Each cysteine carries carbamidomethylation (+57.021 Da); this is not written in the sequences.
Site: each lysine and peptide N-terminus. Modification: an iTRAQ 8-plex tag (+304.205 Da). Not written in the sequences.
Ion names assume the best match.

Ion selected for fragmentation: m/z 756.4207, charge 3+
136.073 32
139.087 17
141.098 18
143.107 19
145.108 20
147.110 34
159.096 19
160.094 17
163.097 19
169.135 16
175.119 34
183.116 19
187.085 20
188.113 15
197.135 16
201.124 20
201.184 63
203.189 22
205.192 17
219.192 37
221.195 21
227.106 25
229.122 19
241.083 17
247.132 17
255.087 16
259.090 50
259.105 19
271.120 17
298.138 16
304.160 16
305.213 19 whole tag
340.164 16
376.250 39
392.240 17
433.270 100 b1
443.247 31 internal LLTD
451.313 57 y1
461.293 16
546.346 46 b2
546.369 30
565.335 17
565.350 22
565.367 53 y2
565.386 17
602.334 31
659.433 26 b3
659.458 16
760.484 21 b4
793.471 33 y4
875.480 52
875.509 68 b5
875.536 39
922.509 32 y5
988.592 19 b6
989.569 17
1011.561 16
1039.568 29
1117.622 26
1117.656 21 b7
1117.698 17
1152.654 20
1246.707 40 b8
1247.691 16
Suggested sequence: QLLTDLEEVEEVNK
Conf.: confident, 99%
Modified residues: only the fixed ones
Elemental formula: C85[13C]14H167N23[15N]2O34
Calculated mass: 2266.2518 Da
Cleavages seen: 12 of 13
Protein: Trafficking protein particle complex subunit (Ahy_A03g014999, A0A445DZC1)
Position in protein: 34-47
Measured neutral mass: 2266.240 Da

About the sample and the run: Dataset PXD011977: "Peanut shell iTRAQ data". The analysed material came from Arachis hypogaea. The sample: run type: fraction series; material: shell; extract: high-pH reversed-phase peptide fraction; itraq channels: mixed treatment conditions. Protein cleavage by trypsin. Acquisition was done on TripleTOF 5600.